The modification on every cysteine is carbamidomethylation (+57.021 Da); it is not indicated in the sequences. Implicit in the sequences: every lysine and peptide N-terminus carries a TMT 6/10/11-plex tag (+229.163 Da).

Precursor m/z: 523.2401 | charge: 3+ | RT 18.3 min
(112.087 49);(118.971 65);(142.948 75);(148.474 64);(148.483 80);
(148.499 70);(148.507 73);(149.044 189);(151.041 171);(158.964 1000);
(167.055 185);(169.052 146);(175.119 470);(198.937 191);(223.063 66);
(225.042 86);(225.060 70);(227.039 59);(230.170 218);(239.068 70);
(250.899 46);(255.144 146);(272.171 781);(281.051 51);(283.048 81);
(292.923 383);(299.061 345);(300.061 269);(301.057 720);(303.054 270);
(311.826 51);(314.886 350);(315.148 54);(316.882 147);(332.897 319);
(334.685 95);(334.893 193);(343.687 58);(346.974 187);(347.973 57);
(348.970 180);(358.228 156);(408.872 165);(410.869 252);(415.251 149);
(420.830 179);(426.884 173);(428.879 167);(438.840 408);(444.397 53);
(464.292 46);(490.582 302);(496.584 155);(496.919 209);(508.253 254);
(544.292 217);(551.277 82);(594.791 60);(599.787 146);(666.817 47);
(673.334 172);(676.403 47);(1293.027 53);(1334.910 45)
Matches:
- QGEEEGRNS(ph)PR, 0.99
Formula: C56[13C]4H100N20[15N]O26P
Monoisotopic mass: 1566.6991 Da
Matched intensity: 27%
Cleavages seen: 7 of 10
Order not shown by the fragments: E5-R7, N8-S9
What each peak is:
m/z 175.119: y1
m/z 272.171: y2
m/z 358.228: b1
m/z 415.251: b2
m/z 544.292: b3
m/z 673.334: b4
m/z 508.253: b7(2+)
m/z 255.144: y2-17
m/z 334.685: y6-98(2+)
m/z 599.787: b9-98(2+)
m/z 490.582: parent-98(3+)
m/z 112.087: R-17 immonium
m/z 230.170: cleaved tag

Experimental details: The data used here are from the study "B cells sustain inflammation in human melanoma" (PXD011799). Species: Homo sapiens. Sample conditions: material: EBV-immortalized B cells (peripheral blood and tumor-associated); extract: TiO2 phosphopeptide enrichment; fraction: 9. Protease: trypsin. The peptide ions were fragmented by HCD; the mass spectrometer was Orbitrap Fusion Lumos.